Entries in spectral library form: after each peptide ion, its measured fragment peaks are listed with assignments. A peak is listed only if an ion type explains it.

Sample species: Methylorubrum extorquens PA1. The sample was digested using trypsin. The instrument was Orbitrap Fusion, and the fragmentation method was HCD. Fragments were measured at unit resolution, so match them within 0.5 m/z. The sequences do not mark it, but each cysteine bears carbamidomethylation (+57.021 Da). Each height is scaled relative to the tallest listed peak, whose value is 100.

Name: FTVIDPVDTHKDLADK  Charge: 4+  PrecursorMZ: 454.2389
• 120.15 <63%> F immonium
• 129.12 <36%> y1-H2O
• 147.16 <38%> y1
• 221.18 <40%> a2
• 231.10 <40%> b2-H2O or b4^2+
• 249.13 <16%> b2
• 262.04 <15%> y2
• 330.17 <44%> b3-H2O
• 333.20 <9%> y3
• 348.25 <8%> b3
• 413.59 <100%> y11^3+ or y7^2+
• 446.27 <28%> y4
• 447.16 <9%> y4 isotope
• 464.44 <59%> y8^2+
• 522.10 <66%> y9^2+
• 558.34 <14%> b5-H2O
• 561.43 <17%> y5
• 571.54 <40%> y10^2+
• 576.36 <16%> b5
• 619.97 <91%> y11^2+
• 668.44 <7%> y12-H2O^2+
• 677.49 <12%> y12^2+
• 689.46 <28%> y6
• 734.13 <17%> y13^2+
• 826.43 <8%> y7
• 1042.50 <20%> y9
Estimated probability: 0.99